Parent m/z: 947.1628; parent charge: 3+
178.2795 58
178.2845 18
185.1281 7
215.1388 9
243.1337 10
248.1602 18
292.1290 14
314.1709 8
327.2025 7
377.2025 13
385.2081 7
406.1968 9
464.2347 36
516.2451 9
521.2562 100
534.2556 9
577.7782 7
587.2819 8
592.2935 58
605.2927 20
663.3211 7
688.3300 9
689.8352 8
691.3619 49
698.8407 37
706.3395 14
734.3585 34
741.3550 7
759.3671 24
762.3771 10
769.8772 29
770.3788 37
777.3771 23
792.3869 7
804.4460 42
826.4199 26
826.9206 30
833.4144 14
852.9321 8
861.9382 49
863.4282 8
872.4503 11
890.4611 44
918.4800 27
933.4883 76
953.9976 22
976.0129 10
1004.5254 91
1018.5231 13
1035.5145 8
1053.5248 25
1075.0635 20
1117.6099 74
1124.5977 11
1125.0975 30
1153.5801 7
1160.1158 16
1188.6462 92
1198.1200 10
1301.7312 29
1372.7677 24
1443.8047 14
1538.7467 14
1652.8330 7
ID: ELYQATAIYSANAAAIAIAEIVAGSETK, secure, 99%
Modified residues: none
Elemental formula: C126H203N31O43
Calculated monoisotopic mass: 2838.4651 Da
Explained intensity: 64%
Bond coverage: 22 of 27
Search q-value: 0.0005
Taxon: Bacillus subtilis
Precursor neutral mass: 2838.467 Da
Stretches of unproven order: E1-L2, S10-A13, T27-K28
Peaks accounted for: {"521.2562": "y5", "1188.6462": "y12", "1004.5254": "y10", "933.4883": "y9", "1117.6099": "y11", "592.2935": "y6", "691.3619": "y7", "890.4611": "b8", "804.4460": "y8", "464.2347": "y4", "1301.7312": "y13", "1053.5248": "b9", "759.3671": "b7-H2O", "1372.7677": "y14", "777.3771": "b7", "605.2927": "b5", "248.1602": "y2", "1443.8047": "y15", "292.1290": "internal YQ", "706.3395": "b6", "1538.7467": "b15", "377.2025": "y3", "872.4503": "b8-H2O", "243.1337": "b2", "215.1388": "a2", "406.1968": "b3", "516.2451": "b4-H2O", "688.3300": "b6-H2O", "534.2556": "b4", "314.1709": "internal IAE", "587.2819": "b5-H2O", "1035.5145": "b9-H2O", "185.1281": "internal AI", "327.2025": "internal AAAI", "385.2081": "internal AIAE"}

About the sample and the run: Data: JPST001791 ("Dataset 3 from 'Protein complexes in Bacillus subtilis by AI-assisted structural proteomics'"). Organism(s): Bacillus subtilis subsp. subtilis str. 168. In-cell crosslinking mass spectrometry with the cleavable crosslinker DSSO was used to map protein-protein interactions in Bacillus subtilis. For this dataset the soluble proteome of crosslinked cells was separated by protein size exclusion chromatography into pools, each digested, with crosslinked peptides enriched and fractionated by cation exchange and peptide size exclusion chromatography before LC-MS; results were used to validate AlphaFold-Multimer models. Conditions of this sample: strain: 168; material: cells, soluble proteome; treatment: in-cell crosslinking with DSSO; extract: crosslinked peptides enriched by cation exchange and size exclusion chromatography. Enzyme used for proteolysis: trypsin. Measured on Orbitrap Fusion Lumos.